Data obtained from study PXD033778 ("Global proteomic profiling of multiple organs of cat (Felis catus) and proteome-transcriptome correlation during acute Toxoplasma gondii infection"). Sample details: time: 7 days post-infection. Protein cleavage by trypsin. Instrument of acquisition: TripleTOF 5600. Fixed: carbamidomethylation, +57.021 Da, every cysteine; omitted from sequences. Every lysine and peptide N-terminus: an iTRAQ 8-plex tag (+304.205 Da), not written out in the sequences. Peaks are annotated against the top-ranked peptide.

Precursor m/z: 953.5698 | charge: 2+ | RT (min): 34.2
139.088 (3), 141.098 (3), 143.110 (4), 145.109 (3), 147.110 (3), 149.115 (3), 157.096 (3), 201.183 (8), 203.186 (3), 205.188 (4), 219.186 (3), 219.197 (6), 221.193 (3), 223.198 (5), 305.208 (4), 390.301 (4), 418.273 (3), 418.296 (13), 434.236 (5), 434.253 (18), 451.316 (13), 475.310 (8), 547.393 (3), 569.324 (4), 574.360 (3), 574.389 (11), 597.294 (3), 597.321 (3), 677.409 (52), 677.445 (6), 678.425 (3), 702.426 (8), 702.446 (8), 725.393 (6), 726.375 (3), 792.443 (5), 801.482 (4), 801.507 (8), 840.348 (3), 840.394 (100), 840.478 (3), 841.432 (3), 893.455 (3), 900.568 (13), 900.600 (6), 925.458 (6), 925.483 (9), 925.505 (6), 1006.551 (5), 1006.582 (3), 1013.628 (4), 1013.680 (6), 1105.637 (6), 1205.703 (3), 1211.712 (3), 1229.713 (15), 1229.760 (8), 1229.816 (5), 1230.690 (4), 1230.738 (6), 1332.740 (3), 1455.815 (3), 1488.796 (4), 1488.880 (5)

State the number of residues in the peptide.
Number of residues: 12.

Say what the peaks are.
{"y1 +K": 451.316, "y3 +PE": 677.409, "y4 +D": 792.443, "y6 +IT": 1006.582, "y7 +V": 1105.637, "y11": 1488.880, "b1 +L": 418.296, "b2 +G": 475.310, "b3 +V": 574.389, "b4 +Q": 702.446, "b5 +V": 801.507, "b6 +V": 900.568, "b7 +I": 1013.680, "b9 +TD": 1229.760, "b11 +PE": 1455.815, "b9-H2O": 1211.712, "a1": 390.301}

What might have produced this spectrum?
  LGVQVVITDPEK [very strong, 99%]

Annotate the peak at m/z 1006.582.
The ion observed at m/z 1006.582 is y6. It represents the last 6 residues (ITDPEK), charge 1+.